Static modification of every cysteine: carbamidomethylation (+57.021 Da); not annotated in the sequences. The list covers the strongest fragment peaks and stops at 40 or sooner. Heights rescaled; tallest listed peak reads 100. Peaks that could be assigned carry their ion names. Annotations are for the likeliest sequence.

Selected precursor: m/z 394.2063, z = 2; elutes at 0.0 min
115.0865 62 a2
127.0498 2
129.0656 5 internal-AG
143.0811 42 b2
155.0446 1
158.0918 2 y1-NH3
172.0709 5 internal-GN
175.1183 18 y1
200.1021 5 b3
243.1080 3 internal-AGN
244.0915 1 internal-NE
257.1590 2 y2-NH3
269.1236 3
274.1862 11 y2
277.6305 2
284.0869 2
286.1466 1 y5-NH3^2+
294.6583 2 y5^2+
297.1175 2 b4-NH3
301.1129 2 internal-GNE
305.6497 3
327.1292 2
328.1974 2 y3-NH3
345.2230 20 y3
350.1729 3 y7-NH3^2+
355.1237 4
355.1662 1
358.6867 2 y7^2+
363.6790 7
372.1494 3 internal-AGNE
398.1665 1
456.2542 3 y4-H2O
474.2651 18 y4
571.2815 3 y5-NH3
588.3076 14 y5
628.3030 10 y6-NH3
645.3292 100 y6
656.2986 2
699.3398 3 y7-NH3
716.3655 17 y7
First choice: AAGNEAVR - 0.99
PTMs: none
Chemical formula: C31H54N12O12
Calculated mass: 786.3984 Da
Precursor mass error: -0.5 ppm
Share of listed intensity explained: 92%
Cleavages seen: 7 of 7
Taxon: Marchantia polymorpha

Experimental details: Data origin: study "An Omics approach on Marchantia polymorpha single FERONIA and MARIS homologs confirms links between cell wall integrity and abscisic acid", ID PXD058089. Taxon: Marchantia polymorpha. Recorded for this sample: run type: fraction series; material: thallus with rhizoids; pooled conditions: Tak-1, Tak-2, Mpfer-1, Mpmri-1; extract: strong cation exchange fractionation; fraction: SCX fraction 5. Proteins were cut into peptides with trypsin. Which instrument and fragmentation? Q Exactive Plus and HCD.